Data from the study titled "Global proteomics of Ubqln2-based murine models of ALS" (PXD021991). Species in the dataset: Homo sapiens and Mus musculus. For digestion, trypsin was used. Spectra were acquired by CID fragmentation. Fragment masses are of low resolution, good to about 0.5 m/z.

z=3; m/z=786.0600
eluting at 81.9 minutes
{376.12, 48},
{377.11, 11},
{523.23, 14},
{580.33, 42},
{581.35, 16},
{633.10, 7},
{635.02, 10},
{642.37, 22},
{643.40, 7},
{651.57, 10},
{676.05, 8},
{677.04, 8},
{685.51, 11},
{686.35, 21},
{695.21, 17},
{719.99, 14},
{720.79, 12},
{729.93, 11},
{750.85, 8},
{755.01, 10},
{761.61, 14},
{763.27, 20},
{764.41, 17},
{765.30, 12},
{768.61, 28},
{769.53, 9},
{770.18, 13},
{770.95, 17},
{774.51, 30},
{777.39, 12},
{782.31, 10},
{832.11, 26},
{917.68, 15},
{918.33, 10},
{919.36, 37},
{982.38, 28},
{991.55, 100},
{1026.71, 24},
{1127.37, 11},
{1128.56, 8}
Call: [TMT6plex]-M[Oxidation]SSSTSSLTSSSSVSDGFK[TMT6plex] 0.90
Modifications: a TMT 6/10/11-plex tag on the N-terminus, oxidation on M1 and a TMT 6/10/11-plex tag on K19; Molecular formula: C91[13C]8H164N22[15N]2O39S; Organism: Mus musculus; Precursor neutral mass: 2355.158 Da; Order not shown by the fragments: M1-T9, S12-V14
Annotated peaks: y1 at 376.12, y2 at 523.23, y3 at 580.33, y4 at 695.21, y5 at 782.31, b9 at 1127.37, b11++ at 651.57, b17++ at 917.68, b11-H2O++ at 642.37, y3 iso1 at 581.35, b9 iso1 at 1128.56